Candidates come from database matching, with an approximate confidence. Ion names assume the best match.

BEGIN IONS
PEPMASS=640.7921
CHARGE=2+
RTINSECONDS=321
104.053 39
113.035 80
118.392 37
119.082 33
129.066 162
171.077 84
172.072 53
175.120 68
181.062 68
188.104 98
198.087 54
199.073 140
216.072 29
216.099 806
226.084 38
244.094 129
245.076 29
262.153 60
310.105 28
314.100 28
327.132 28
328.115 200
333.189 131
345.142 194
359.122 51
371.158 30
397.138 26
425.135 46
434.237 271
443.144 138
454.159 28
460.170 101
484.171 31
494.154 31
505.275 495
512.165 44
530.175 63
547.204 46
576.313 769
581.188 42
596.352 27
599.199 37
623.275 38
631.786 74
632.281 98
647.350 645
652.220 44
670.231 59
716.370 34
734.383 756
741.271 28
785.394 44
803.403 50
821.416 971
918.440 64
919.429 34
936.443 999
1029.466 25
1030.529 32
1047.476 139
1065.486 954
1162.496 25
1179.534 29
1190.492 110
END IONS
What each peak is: 175.120: y1; 262.153: y2; 333.189: y3; 434.237: y4; 505.275: y5; 576.313: y6; 647.350: y7; 734.383: y8; 821.416: y9; 936.443: y10; 1065.486: y11; 1179.534: y12; 216.099: b2; 345.142: b3; 460.170: b4; 547.204: b5; 716.370: y8-18; 803.403: y9-18; 918.440: y10-18; 1047.476: y11-18; 1162.496: y12-17; 198.087: b2-18; 199.073: b2-17; 327.132: b3-18; 328.115: b3-17; 443.144: b4-17; 530.175: b5-17; 188.104: a2; 631.786: parent-18^2; 632.281: parent-17^2; 226.084: int NE-18; 244.094: int NE; 245.076: int ED; 359.122: int NED
Match: TNEDSSAAATASR
Conf.: 99%
Mods: none; Calculated monoisotopic mass: 1279.5640 Da; Precursor error: +4.4 ppm; Explained intensity: 86%; Backbone bonds with an ion: 12 of 12; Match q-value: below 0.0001; From protein: 2,3-bisphosphoglycerate-independent phosphoglycerate mutase (gpmI, A0A8S0X310); Protein's organism: Acididesulfobacillus acetoxydans

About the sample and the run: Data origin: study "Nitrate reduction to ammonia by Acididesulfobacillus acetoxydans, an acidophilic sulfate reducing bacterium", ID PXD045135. The origin of the sample is Acididesulfobacillus acetoxydans. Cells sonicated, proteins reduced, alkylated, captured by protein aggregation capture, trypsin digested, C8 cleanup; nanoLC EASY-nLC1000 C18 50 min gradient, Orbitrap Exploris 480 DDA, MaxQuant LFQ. Experimental condition: strain: DSM 29876; material: cells; medium: anoxic basal medium with glycerol and yeast extract; time: mid-exponential phase; treatment: nitrate as electron acceptor (20 mM nitrate). Protein digestion was performed with trypsin. How were the spectra acquired? On Orbitrap Exploris 480, using HCD.